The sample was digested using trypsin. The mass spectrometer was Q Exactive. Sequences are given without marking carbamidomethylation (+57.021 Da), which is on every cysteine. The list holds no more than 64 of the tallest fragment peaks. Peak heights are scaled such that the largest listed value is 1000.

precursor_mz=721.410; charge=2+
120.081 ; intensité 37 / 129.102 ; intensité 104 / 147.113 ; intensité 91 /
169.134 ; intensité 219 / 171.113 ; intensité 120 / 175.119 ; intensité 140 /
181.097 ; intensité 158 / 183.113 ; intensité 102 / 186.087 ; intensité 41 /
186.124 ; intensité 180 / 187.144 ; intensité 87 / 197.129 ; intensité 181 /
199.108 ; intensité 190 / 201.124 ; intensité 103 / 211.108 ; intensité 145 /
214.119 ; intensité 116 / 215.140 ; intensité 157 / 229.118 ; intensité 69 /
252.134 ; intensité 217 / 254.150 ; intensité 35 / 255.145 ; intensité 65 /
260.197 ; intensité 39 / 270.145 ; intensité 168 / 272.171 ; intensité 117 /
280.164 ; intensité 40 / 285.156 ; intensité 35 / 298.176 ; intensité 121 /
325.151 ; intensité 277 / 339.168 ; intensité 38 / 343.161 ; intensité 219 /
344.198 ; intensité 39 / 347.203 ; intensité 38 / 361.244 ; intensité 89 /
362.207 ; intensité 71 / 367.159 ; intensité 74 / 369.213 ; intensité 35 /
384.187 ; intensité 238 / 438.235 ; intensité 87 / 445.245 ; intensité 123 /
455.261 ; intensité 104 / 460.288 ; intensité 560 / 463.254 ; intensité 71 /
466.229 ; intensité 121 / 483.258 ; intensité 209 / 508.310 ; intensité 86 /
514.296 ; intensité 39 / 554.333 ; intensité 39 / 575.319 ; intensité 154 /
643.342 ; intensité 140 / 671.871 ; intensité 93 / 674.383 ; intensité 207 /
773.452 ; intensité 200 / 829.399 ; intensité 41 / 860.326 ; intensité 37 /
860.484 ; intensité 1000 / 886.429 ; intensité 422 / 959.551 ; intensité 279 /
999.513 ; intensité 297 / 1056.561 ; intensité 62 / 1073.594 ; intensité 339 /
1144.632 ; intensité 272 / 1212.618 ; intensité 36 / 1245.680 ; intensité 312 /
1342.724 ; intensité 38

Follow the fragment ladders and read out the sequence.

The precursor at m/z 721.410 with charge 2+ has a neutral mass of 1440.805 Da.

Reading the y ions from the C-terminus, with water plus a proton (19.018) as the start:
y1 175.119: +156.101 = R
y3 347.203: +172.084 = a gap that could be A + T
y4 460.288: +113.085 = L/I
y5 575.319: +115.031 = D
y6 674.383: +99.064 = V
y7 773.452: +99.069 = V
y8 860.484: +87.032 = S
y9 959.551: +99.067 = V
y10 1073.594: +114.043 = N
y11 1144.632: +71.038 = A
y12 1245.680: +101.048 = T
y13 1342.724: +97.044 = P
Step from the final y ion to the whole peptide (MH+): 99.09 = V

b series, reading in from the N-terminus, initial value a proton (1.007):
b2 197.129: +196.122 = a gap that could be P + V
b3 298.176: +101.047 = T
b4 369.213: +71.037 = A
b5 483.258: +114.045 = N

Reading, N- to C-terminus: VPTANVSVVDL<172.084>R (unresolved stretches are given as masses). Leu and Ile weigh the same, so both are written L.

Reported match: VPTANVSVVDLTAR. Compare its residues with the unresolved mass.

TA accounts for the 172.084 gap (calc. 172.085).
Its calculated mass is 1440.794 Da, and the precursor gives 1440.805.

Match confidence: 90%
Peak labels: 175.119 [y1], 347.203 [y3], 460.288 [y4], 575.319 [y5], 674.383 [y6], 773.452 [y7], 860.484 [y8], 959.551 [y9], 1073.594 [y10], 1144.632 [y11], 1245.680 [y12], 1342.724 [y13], 671.871 [y13(2+)], 197.129 [b2], 298.176 [b3], 369.213 [b4], 483.258 [b5], 1056.561 [y10-NH3], 280.164 [b3-H2O], 466.229 [b5-NH3], 169.134 [a2], 455.261 [a5], 171.113 [PT-CO internal], 181.097 [PT-H2O internal], 186.087 [AN internal], 186.124 [NV-CO internal], 187.144 [LT-CO internal], 199.108 [PT internal], 201.124 [DL-CO internal], 214.119 [NV internal], 215.140 [LT internal], 229.118 [DL internal], 252.134 [PTA-H2O internal], 270.145 [PTA internal], 285.156 [ANV internal], 384.187 [PTAN internal]